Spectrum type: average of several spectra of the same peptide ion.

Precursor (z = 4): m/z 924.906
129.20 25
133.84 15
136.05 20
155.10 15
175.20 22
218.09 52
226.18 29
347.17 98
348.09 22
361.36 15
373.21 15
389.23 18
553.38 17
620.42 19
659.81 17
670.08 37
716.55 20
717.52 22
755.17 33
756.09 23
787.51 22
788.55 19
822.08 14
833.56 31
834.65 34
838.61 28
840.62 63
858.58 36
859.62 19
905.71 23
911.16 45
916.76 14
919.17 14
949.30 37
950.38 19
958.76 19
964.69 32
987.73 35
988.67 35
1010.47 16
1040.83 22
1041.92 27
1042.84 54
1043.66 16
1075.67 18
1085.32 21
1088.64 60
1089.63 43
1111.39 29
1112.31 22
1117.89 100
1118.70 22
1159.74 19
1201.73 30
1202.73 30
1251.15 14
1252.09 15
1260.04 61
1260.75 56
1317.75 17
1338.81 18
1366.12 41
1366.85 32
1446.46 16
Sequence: C[Carbamidomethyl]GEPGAYAC[Carbamidomethyl]PDPSN[Deamidated]HWSWDGIHLTEAAYGHIAR
Est. probability: 99%
Calculated mass: 3695.5947 Da
Bonds covered: 19 of 32
Explained peaks: 136.05: immonium Y, 175.20: y1, 218.09: b2, 347.17: b3, 553.38: y5, 670.08: y12++, 716.55: y6, 755.17: y14++, 787.51: y7, 840.62: y22+++ or y8-H2O, 858.58: y8, 859.62: y8 M+1, 905.71: y16++, 911.16: y24+++, 949.30: y17++, 964.69: y25+++, 987.73: y9, 1085.32: y29+++, 1088.64: y10, 1089.63: y10 M+1, 1117.89: y30+++, 1201.73: y11, 1251.15: y22-H2O++, 1260.04: y22++, 1317.75: y23++, 1338.81: y12, 1366.12: y24++, 1446.46: y25++

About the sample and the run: Species of origin: Zea mays. Ion dissociation was performed by HCD. Fragment tolerance: 0.5 m/z.